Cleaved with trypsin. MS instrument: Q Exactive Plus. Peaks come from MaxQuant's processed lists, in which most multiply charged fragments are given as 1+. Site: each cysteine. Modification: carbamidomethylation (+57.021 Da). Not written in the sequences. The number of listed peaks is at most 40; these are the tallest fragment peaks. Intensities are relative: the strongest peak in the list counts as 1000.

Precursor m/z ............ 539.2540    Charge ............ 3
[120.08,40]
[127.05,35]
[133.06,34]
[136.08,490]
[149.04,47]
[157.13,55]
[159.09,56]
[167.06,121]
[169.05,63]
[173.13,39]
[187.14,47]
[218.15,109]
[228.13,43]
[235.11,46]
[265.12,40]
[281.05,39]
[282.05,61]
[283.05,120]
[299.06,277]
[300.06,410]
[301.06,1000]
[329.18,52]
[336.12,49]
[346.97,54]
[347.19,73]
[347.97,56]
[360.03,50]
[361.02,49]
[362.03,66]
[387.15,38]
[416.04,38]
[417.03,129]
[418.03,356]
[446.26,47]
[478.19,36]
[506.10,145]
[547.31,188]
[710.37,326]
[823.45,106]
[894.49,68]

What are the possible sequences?
GDYAADEALYTVEAK
Estimated confidence: high

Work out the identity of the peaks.
136.08	imm Y
710.37	y6
547.31	y5
218.15	y2
823.45	y7
347.19	y3
894.49	y8
329.18	y3-H2O
336.12	b3
446.26	y4
387.15	int. AADE
478.19	b5

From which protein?
GldK (gldK, Q5EGM5), residues 353 to 367 (shared; other genes: 1).

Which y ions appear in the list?
y2, y3, y4, y5, y6, y7 and y8.

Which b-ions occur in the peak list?
b3 and b5.

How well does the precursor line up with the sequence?
The calculated value is m/z 539.2544, and the resulting error is -0.7 ppm.